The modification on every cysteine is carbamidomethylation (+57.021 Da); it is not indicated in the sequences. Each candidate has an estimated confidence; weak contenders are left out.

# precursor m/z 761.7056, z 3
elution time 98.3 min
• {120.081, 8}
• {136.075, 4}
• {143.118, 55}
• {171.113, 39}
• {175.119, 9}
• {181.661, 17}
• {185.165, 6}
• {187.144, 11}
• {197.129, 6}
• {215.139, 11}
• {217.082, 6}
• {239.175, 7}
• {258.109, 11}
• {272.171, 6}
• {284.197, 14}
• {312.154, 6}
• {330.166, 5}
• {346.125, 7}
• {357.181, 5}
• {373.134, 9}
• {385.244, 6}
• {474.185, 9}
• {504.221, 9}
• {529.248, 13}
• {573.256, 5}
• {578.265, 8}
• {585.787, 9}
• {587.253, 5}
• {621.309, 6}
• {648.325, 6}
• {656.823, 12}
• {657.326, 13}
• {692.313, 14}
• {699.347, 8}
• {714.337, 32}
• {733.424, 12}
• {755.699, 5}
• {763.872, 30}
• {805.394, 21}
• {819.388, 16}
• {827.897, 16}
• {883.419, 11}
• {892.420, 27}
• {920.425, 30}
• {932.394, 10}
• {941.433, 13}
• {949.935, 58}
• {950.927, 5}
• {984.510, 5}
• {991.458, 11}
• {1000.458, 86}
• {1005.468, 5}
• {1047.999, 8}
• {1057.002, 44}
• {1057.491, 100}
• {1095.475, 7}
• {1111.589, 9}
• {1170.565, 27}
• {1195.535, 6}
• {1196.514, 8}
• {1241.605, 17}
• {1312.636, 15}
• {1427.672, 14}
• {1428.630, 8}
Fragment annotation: 175.12 = y1 | 578.27 = y4 | 692.31 = y5 | 805.39 = y6 | 920.43 = y7 | 1057.49 = y8 | 529.25 = y8 2+ | 1170.57 = y9 | 585.79 = y9 2+ | 1241.61 = y10 | 621.31 = y10 2+ | 1312.64 = y11 | 656.82 = y11 2+ | 1427.67 = y12 | 714.34 = y12 2+ | 763.87 = y13 2+ | 827.90 = y14 2+ | 892.42 = y15 2+ | 949.94 = y16 2+ | 1000.46 = y17 2+ | 1057.00 = y18 2+ | 171.11 = b2 | 284.20 = b3 | 385.24 = b4 | 504.22 = y3-NH3 | 819.39 = y14-NH3 2+ | 883.42 = y15-H2O 2+ | 941.43 = y16-NH3 2+ | 991.46 = y17-H2O 2+ | 1048.00 = y18-H2O 2+ | 143.12 = a2 | 755.70 = precursor-H2O 3+ | 187.14 = int. LT-CO | 197.13 = int. LT-H2O | 215.14 = int. LT | 217.08 = int. TD | 258.11 = int. EQ | 312.15 = int. LTD-H2O | 330.17 = int. LTD | 346.13 = int. TDE | 373.13 = int. DEQ | 474.19 = int. TDEQ | 657.33 = y11 2+ 13C
Likeliest peptide: AVLTDEQVDAALHDLNGW[Dioxidation]QR
Match confidence: probable
Mods: dioxidation on W18
Precursor mass error: +1.0 ppm
Explained intensity: 85%
Bond coverage: 16 of 19
Source protein: Putative pterin-4-alpha-carbinolamine dehydratase (Rv1159A, P9WI93)
Order not shown by the fragments: A1-V2, G17-Q19

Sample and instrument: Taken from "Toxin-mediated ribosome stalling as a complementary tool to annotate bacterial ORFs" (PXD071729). The material is from Mycobacterium tuberculosis H37Rv. Cultures induced with anhydrotetracycline 36 h, labelled with azidohomoalanine 12 h; newly synthesized proteins captured on alkyne click-chemistry resin, on-column trypsin digestion; label-free LC-MS/MS on Orbitrap Eclipse. Protease: trypsin. Instrument used: Orbitrap Eclipse.